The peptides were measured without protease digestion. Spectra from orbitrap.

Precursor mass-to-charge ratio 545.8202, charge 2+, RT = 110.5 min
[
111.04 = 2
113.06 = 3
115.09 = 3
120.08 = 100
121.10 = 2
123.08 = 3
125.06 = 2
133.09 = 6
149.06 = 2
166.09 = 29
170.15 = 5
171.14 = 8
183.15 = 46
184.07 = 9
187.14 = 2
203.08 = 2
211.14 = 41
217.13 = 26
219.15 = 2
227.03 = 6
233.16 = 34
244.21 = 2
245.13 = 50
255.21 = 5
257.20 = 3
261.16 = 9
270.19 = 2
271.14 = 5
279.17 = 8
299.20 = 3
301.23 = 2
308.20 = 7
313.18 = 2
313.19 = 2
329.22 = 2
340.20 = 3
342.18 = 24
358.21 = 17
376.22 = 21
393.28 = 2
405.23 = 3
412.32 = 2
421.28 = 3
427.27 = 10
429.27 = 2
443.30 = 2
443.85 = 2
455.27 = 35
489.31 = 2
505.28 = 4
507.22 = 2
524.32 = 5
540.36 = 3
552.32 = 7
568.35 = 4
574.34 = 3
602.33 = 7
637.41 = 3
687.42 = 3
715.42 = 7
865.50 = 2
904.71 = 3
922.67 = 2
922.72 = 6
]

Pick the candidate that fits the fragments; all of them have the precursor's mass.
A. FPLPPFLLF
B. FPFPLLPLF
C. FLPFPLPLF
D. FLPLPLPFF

C, namely FLPFPLPLF. b and y ions with a match: 6 for A, 7 for B, 9 for C and 4 for D.

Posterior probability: 99%
Peak assignments: {"imm F": 120.08, "y1": 166.09, "a2": 233.16, "b2": 261.16, "y2": 279.17, "PLP internal": 308.20, "b3-18": 340.20, "PFP internal": 342.18, "b3": 358.21, "y3": 376.22, "PLPL internal": 421.28, "LPFP internal": 455.27, "y4": 489.31, "b4": 505.28, "PFPLP internal": 552.32, "a5": 574.34, "b5": 602.33, "a6": 687.42, "b6": 715.42}